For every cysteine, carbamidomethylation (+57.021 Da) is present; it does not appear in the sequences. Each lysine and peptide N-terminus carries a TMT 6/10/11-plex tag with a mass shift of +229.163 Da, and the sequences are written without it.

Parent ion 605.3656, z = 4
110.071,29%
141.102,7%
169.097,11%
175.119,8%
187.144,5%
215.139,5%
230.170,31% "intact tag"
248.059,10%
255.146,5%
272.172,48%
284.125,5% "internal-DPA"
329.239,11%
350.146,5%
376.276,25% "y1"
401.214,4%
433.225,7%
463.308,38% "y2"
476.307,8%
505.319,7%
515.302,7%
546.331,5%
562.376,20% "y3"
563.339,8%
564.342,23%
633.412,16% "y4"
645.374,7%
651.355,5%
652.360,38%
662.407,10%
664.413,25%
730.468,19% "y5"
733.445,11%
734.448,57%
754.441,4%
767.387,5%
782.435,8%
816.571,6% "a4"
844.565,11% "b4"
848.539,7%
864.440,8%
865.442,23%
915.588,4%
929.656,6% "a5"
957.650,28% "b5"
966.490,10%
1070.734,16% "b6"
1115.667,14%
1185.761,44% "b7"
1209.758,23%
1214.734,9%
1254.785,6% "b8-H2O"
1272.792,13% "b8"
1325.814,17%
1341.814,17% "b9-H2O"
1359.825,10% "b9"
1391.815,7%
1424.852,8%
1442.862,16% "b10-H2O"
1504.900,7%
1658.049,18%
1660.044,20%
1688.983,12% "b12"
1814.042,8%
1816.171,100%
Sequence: KGSLLIDSSTIDPAVSK (prob. 99%)
Modified residues: only the fixed ones; Chemical formula: C99[13C]12H191N22[15N]3O33; Calculated mass: 2417.4350 Da; Mass error: -0.7 ppm; Explained intensity: 34%; Bonds covered: 11 of 16; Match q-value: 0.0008; From protein: 3-hydroxyisobutyrate dehydrogenase, mitochondrial (HIBADH, P31937); Location: 125-141; Organism: Homo sapiens; Observed mass: 2417.433 Da

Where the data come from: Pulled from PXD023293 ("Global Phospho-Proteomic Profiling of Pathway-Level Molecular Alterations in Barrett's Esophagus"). Organism: Homo sapiens. Experimental condition: material: esophageal biopsy; multiplexed: Barrett's esophagus, paired adjacent normal and non-Barrett's control biopsies. The enzyme used for digestion was trypsin. Spectrometer: Q Exactive HF-X. These are deconvoluted peaks, so an ion of higher charge, the precursor included, can appear at its 1+ m/z.